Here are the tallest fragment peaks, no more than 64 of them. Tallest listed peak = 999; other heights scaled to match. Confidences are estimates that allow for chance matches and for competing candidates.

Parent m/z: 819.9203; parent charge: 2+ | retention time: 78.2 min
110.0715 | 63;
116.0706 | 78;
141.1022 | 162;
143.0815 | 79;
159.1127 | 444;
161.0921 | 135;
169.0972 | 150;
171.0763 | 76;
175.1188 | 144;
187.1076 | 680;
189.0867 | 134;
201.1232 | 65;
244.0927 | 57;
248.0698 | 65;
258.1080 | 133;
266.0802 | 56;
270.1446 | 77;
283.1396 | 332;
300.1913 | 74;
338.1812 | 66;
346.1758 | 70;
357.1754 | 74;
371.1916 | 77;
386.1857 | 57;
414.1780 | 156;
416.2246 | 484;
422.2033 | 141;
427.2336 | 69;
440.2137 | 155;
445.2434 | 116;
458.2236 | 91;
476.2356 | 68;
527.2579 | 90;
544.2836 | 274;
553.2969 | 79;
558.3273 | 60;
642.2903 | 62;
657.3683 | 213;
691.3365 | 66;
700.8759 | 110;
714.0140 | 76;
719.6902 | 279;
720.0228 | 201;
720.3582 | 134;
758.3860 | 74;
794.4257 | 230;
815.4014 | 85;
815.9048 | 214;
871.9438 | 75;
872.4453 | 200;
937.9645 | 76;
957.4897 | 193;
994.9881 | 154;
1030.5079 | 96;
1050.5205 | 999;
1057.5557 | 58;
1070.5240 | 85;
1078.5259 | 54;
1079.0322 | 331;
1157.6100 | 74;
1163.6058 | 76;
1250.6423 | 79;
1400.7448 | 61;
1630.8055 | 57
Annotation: 175.1188 (y1), 691.3365 (y7), 1050.5205 (y10), 189.0867 (b2), 476.2356 (b5), 171.0763 (b2-H2O), 258.1080 (b3-H2O), 371.1916 (b4-H2O), 458.2236 (b5-H2O), 161.0921 (a2)
Potential peptides: {"TSSLSIPYVASGSVDR": "high, 90%"}
PTMs: none | Bonds covered: 5 of 15 | Protein match: Protein BIG1 (A0A0F7SST0) | Location: 101-116 | Protein's organism: Phaffia rhodozyma | Order not fixed by the main ion series: T1-S2, S3-S5, P7-V9, A10-D15

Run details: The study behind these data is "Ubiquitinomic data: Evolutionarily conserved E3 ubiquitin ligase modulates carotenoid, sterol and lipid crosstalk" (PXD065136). The sample was prepared from Phaffia rhodozyma. Conditions of this sample: strain: CBS 6938; genotype: wild type; material: cells; time: 12 h culture; extract: K-ε-GG ubiquitin remnant peptide enrichment. The protease used was trypsin. The fragmentation method was HCD, and the measurements were made on Q Exactive HF-X.